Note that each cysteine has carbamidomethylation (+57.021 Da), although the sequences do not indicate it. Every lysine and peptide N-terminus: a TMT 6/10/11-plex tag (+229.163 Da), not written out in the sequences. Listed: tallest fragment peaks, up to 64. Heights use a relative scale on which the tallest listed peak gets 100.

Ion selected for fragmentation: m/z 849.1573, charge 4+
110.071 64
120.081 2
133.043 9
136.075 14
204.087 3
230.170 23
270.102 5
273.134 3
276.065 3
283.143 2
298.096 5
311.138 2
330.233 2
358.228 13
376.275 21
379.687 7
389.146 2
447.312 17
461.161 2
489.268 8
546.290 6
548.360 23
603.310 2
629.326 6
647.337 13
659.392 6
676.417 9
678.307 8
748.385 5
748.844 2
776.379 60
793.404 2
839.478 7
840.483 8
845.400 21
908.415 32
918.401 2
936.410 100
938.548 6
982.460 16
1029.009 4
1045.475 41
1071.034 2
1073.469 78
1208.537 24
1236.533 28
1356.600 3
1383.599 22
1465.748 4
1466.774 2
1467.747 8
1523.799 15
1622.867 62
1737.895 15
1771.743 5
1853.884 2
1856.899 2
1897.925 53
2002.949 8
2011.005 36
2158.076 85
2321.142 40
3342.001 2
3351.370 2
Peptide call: QMGTECHYFICDVGNREEVYQTAK
Estimated confidence: 99%
PTMs: only the fixed ones; Matched intensity: 90%; Cleavages seen: 20 of 23
Fragment ions: 376.275 y1 +K, 447.312 y2 +A, 548.360 y3 +T, 676.417 y4 +Q, 839.478 y5 +Y, 938.548 y6 +V, 1466.774 y10, 1523.799 y11 +G, 1622.867 y12 +V, 1737.895 y13 +D, 1897.925 y14 +C, 2011.005 y15 +I, 2158.076 y16 +F, 2321.142 y17 +Y, 358.228 b1 +Q, 489.268 b2 +M, 546.290 b3 +G, 647.337 b4 +T, 776.379 b5 +E, 936.410 b6 +C, 1073.469 b7 +H, 1236.533 b8 +Y, 1383.599 b9 +F, 748.844 b10^2 +I, 1771.743 b12 +CD, 659.392 y4-NH3, 1071.034 y16-NH3^2, 629.326 b4-H2O, 918.401 b6-H2O, 330.233 a1, 748.385 a5, 908.415 a6, 1045.475 a7, 1208.537 a8, 270.102 internal CH-CO, 276.065 internal CD, 283.143 internal YF-CO, 298.096 internal CH, 311.138 internal YF, 389.146 internal ICD, 461.161 internal CHY, 110.071 Imm-H, 120.081 Imm-F, 133.043 Imm-C(cam), 136.075 Imm-Y, 230.170 tag ion

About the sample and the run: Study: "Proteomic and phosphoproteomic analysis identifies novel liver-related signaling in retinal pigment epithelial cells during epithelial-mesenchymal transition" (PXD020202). Taxon: Homo sapiens. For digestion, trypsin was used. Acquired on Q Exactive. Peaks come from MaxQuant's processed lists, in which most multiply charged fragments are given as 1+.